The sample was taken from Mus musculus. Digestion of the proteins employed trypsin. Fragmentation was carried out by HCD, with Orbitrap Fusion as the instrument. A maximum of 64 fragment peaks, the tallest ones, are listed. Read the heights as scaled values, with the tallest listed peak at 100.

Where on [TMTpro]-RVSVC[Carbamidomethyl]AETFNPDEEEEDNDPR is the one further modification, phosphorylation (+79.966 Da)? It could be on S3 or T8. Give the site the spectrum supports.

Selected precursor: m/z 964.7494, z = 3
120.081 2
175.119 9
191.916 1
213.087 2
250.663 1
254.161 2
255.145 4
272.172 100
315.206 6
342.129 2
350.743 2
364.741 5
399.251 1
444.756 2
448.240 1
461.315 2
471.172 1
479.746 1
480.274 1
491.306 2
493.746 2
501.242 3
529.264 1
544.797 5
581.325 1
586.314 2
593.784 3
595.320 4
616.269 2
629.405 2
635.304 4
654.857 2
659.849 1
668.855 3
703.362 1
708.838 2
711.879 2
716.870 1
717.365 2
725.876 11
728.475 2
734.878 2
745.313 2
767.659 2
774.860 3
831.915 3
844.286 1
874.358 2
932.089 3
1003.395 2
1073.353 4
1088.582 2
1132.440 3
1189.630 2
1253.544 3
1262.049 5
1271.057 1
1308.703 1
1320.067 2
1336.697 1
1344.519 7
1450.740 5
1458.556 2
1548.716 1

The site of modification is S3; the peptide is [TMTpro]-RVS[Phospho]VC[Carbamidomethyl]AETFNPDEEEEDNDPR. Evidence: b5++ at 493.746, b6++ at 529.264 and b7++ at 593.784. Fits S3. Does not fit T8.

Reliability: secure, 99%
Identified fragments: 272.172 [y2+], 725.876 [b10-H3PO4++], 175.119 [y1+], 1344.519 [y11+], 315.206 [b3-H3PO4++], 544.797 [b7-H3PO4++], 1450.740 [b10-H3PO4+], 364.741 [b4-H3PO4++], 1262.049 [b19-H3PO4++], 255.145 [y2-NH3+], 595.320 [b8-H3PO4++], 635.304 [b8-H2O++], 1132.440 [y9+], 593.784 [b7++], 932.089 [precursor-H3PO4+++], 501.242 [y4+], 668.855 [b9-H3PO4++], 831.915 [b12-H3PO4++], 774.860 [b10++], 874.358 [y7+], 213.087 [int PD], 493.746 [b5++], 444.756 [b5-H3PO4++], 745.313 [y6+], 708.838 [b9-H2O++], 629.405 [b3-H3PO4+], 254.161 [y2-H2O+], 1458.556 [y12+], 728.475 [b4-H3PO4+], 342.129 [int PDE], 1088.582 [b7-H3PO4+], 120.081 [imm F], 1003.395 [y8+], 616.269 [y5+], 461.315 [b1+], 1189.630 [b8-H3PO4+], 471.172 [int PDEE], 1336.697 [b9-H3PO4+], 1548.716 [b10+], 480.274 [b6-H3PO4++], 529.264 [b6++]